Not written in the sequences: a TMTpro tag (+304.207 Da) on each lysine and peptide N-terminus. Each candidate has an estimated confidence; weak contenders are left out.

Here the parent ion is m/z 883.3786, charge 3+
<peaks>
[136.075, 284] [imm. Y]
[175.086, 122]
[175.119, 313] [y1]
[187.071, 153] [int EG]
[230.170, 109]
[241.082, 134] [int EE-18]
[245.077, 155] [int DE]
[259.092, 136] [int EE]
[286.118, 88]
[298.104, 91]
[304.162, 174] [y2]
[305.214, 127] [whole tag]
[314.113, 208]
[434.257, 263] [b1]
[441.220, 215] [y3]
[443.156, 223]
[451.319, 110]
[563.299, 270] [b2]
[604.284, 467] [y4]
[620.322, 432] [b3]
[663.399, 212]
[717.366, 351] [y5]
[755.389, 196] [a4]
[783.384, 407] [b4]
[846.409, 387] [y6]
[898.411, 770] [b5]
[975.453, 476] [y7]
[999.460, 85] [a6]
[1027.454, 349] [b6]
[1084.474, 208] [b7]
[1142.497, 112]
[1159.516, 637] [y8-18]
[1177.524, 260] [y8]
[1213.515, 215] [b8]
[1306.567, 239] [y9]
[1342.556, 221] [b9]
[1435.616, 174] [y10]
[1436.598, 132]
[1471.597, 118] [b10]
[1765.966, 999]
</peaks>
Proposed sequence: EEGYDEGEEEW[+15.9949]EEIYHER, 90%
Calculated monoisotopic mass: 2647.1159 Da
Error: -0.7 ppm
Share of listed intensity explained: 77%
Species: Mus musculus
Order taken from the database: none

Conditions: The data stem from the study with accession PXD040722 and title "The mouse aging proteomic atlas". This one is from Mus musculus. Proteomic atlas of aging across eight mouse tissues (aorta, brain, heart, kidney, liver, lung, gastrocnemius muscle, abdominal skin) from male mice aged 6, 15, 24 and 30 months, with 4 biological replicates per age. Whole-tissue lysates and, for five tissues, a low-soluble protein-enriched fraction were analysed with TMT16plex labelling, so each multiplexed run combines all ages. Recorded for this sample: strain: C57BL/6J; genotype: wild type; mixed in run: ages 6, 15, 24 and 30 months. Protease used: trypsin. Spectra were acquired on Orbitrap Fusion Lumos.